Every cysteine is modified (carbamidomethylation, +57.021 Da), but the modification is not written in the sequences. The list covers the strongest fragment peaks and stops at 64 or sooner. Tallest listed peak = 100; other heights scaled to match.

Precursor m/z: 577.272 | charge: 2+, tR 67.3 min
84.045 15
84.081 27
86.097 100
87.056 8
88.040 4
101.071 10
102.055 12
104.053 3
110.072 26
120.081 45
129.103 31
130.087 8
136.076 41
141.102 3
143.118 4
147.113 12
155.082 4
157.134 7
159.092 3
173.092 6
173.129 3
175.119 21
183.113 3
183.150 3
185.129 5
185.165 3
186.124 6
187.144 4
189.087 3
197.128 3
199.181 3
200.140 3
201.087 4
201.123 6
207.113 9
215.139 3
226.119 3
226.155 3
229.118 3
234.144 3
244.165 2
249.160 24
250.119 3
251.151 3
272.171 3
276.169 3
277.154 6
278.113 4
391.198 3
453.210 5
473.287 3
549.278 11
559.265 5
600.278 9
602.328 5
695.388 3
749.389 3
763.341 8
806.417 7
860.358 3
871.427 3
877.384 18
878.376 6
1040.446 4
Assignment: LYNYFYDR
How sure: 0.99
Also possible: none
Elemental formula: C56H72N12O15
Theoretical neutral mass: 1152.5240 Da
Explained intensity: 51%
Bond coverage: 6 of 7
Source protein: Aurora kinase B (AURKB, Q96GD4)
Protein's organism: Homo sapiens
Ion assignments:
Imm-L/I: 86.10
Imm-N: 87.06
Imm-D: 88.04
Imm-F: 120.08
Imm-Y: 136.08
y1: 175.12
a2: 249.16
YN-CO internal: 250.12
b2: 277.15
YN internal: 278.11
b3: 391.20
y3: 453.21
y4: 600.28
y5: 763.34
y6-NH3: 860.36
y6: 877.38
y7: 1040.45

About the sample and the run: In terms of species, the sample is from Homo sapiens. Sample details: material: anti-Flag immunoprecipitate from whole-cell lysate; extract: Flag affinity pull-down, SDS-PAGE gel bands. Digest: trypsin. Recorded with HCD fragmentation (instrument: Q Exactive HF).